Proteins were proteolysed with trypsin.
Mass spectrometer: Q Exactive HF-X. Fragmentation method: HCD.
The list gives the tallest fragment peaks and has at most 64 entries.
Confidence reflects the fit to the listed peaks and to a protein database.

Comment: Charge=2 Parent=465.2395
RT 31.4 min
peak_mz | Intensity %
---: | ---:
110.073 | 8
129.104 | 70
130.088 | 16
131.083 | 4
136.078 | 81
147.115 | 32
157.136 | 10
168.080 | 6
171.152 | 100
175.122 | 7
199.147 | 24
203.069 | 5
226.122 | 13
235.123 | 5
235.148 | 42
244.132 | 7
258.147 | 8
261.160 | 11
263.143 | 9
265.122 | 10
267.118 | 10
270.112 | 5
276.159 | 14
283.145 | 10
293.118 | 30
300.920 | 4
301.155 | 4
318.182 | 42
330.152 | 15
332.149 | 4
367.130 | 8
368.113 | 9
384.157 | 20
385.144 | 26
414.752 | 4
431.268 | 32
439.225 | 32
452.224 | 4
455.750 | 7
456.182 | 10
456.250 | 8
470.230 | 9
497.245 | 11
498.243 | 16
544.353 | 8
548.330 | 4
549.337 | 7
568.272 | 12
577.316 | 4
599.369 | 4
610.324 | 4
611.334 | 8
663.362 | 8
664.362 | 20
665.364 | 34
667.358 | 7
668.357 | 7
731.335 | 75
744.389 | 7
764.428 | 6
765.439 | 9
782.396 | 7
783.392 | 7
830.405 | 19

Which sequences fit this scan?
VVYEYEK
Match confidence: 99%

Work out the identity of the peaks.
y1-H2O	129.104
y1-NH3	130.088
immonium Y	136.078
y1	147.115
a2	171.152
b2	199.147
y2-H2O	258.147
y2	276.159
y3	439.225
YEY internal	456.182
y4	568.272
y5	731.335
y6	830.405

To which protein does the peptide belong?
DNA phosphorothioation-dependent restriction protein DptF (dptF, A0A1D2LKS2, Brochothrix thermosphacta), residues 472 to 478.